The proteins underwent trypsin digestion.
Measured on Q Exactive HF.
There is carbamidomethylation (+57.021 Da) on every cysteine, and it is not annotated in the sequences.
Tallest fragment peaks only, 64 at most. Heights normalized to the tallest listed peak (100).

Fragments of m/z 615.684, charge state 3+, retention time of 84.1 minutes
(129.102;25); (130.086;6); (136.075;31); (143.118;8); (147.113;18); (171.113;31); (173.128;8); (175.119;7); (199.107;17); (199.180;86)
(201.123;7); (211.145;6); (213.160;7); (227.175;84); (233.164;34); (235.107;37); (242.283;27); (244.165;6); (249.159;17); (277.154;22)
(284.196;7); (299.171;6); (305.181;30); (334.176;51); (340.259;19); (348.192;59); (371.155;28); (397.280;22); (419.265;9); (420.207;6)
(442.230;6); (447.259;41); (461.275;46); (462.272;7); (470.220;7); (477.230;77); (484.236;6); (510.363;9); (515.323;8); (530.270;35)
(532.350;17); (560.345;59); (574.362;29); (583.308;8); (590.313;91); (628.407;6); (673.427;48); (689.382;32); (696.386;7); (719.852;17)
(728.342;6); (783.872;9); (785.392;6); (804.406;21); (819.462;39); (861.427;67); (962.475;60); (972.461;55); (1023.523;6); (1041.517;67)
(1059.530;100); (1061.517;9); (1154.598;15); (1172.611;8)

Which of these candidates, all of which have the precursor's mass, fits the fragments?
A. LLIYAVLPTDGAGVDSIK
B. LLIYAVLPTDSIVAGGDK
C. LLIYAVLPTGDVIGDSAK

It is C, LLIYAVLPTGDVIGDSAK. Ion matches (b and y): 11 for A, 10 for B and 16 for C.

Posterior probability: 99%
Peak identities: 129.102 [y(1)-H2O], 130.086 [y(1)-NH3], 136.075 [Y immonium], 143.118 [int AV-CO], 147.113 [y(1)], 171.113 [int AV], 199.107 [int PT], 199.180 [a(2)], 201.123 [y(2)-NH3], 211.145 [int LP], 213.160 [int VL], 227.175 [b(2)], 235.107 [int YA], 249.159 [int IY-CO], 277.154 [int IY], 284.196 [int AVL], 305.181 [y(3)], 334.176 [int YAV], 340.259 [b(3)], 348.192 [int IYA], 371.155 [int PTGD], 420.207 [y(4)], 447.259 [int IYAV], 461.275 [int LIYA], 470.220 [int PTGDV], 477.230 [y(5)], 530.270 [y(11)++], 574.362 [b(5)], 583.308 [int PTGDVI], 590.313 [y(6)], 673.427 [b(6)], 689.382 [y(7)], 804.406 [y(8)], 861.427 [y(9)], 962.475 [y(10)], 1041.517 [y(11)-H2O], 1059.530 [y(11)], 1154.598 [y(12)-H2O], 1172.611 [y(12)]